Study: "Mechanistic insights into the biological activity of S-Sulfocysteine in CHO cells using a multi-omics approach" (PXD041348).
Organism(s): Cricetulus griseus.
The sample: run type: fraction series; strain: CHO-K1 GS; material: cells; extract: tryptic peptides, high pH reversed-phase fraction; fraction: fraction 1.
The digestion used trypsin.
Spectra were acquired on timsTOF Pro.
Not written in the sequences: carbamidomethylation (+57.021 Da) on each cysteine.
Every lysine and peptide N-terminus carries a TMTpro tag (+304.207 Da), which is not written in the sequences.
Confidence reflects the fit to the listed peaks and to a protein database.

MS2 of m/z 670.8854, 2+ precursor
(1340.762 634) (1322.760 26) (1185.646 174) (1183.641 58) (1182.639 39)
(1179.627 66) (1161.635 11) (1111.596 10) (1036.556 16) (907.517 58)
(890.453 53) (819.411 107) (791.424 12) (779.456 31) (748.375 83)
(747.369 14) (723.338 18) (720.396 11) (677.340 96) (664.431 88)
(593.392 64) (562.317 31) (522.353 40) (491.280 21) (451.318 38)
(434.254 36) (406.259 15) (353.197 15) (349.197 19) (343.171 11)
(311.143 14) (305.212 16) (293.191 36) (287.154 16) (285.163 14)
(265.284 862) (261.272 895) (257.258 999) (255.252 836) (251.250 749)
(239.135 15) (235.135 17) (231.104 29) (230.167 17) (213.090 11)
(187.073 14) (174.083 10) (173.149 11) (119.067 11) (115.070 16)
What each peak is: 451.318 y1 +K, 522.353 y2 +A, 593.392 y3 +A, 664.431 y4 +A, 779.456 y5 +D, 907.517 y7 +GA, 434.254 b1 +E, 491.280 b2 +G, 562.317 b3 +A, 677.340 b4 +D, 748.375 b5 +A, 819.411 b6 +A, 890.453 b7 +A, 406.259 a1, 791.424 a6, 1340.762 prec, 305.212 intact tag
Best candidate: EGADAAAK
Chance of being right: 90%
PTMs: only the fixed ones; Precursor mass error: -2.3 ppm; Backbone bonds with an ion: 7 of 7; Stretches of unproven order: none